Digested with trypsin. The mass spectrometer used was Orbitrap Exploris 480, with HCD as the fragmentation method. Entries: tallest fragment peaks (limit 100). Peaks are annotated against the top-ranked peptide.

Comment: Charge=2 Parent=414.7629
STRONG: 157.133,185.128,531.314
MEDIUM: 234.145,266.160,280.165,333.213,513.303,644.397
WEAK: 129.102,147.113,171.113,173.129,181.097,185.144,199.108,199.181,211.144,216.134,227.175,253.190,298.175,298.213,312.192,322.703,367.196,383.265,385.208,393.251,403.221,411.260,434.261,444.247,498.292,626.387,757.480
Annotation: 147.113 [y1]; 234.145 [y2]; 333.213 [y3]; 434.261 [y4]; 531.314 [y5]; 266.160 [y5++]; 644.397 [y6]; 322.703 [y6++]; 757.480 [y7]; 185.128 [b2]; 298.213 [b3]; 129.102 [y1-H2O]; 216.134 [y2-H2O]; 513.303 [y5-H2O]; 626.387 [y6-H2O]; 157.133 [a2]; 171.113 [int(PT-CO)]; 181.097 [int(PT-H2O)]; 199.108 [int(PT)]; 199.181 [int(LI-CO)]; 211.144 [int(IP)]; 227.175 [int(LI)]; 280.165 [int(PTV-H2O)]; 298.175 [int(PTV)]; 312.192 [int(IPT)]; 385.208 [int(PTVS)]; 411.260 [int(IPTV)]
Sequence: ALIPTVSK
Confidence in the match: firm
Modifications: none
Precursor error: -0.5 ppm
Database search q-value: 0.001
Neutral mass: 827.511 Da
Residues the ladder does not order: none